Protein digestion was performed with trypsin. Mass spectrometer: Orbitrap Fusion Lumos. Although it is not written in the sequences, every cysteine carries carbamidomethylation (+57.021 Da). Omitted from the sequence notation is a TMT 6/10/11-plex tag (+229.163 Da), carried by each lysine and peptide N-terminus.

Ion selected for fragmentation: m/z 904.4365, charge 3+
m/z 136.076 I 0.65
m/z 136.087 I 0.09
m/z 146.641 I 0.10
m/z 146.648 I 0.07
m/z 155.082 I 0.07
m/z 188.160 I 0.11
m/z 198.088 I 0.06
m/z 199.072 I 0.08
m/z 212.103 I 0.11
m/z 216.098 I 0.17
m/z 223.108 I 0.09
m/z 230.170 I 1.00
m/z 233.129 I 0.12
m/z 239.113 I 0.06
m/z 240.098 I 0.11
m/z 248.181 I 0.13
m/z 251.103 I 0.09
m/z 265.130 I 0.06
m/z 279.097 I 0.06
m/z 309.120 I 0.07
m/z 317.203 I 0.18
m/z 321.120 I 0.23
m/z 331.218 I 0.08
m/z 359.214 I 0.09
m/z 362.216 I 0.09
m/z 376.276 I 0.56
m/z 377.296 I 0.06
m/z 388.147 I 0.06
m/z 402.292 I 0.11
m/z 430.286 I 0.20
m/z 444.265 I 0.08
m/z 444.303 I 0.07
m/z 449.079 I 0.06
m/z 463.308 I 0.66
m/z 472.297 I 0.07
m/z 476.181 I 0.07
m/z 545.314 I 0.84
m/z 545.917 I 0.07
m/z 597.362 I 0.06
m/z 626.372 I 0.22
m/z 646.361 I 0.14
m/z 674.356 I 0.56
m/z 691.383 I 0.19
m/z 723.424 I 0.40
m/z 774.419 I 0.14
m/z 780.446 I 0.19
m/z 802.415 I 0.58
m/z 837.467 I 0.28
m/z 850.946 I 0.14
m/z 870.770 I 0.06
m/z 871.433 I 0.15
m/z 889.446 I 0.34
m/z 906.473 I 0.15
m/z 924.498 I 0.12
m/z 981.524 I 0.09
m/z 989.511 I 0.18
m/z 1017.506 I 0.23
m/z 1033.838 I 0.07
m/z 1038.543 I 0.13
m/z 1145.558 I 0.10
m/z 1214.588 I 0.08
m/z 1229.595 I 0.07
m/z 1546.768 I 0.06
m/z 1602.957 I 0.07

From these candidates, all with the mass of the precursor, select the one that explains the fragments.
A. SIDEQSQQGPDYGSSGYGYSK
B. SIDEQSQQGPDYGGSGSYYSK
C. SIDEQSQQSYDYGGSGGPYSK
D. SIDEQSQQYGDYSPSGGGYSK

C; SIDEQSQQSYDYGGSGGPYSK. Matches among the b and y ions: 11 for A, 11 for B, 18 for C and 12 for D.

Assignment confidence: high
Matched peaks: 230.170: cleaved tag, 545.314: b3, 463.308: y2, 136.076: immonium Y, 802.415: b5, 376.276: y1, 674.356: b4, 723.424: y4, 889.446: b6, 837.467: y6, 1017.506: b7, 626.372: y3, 430.286: b2, 780.446: y5, 317.203: b1, 989.511: a7, 216.098: internal-QS, 871.433: b6-H2O, 774.419: a5, 646.361: a4, 1038.543: y9, 924.498: y7, 402.292: a2, 212.103: internal-GGP, 1145.558: b8, 362.216: y4²⁺, 251.103: internal-SY, 223.108: internal-SY-CO, 981.524: y8, 1214.588: b9-H2O, 155.082: internal-GP, 279.097: internal-YD, 198.088: internal-QS-H2O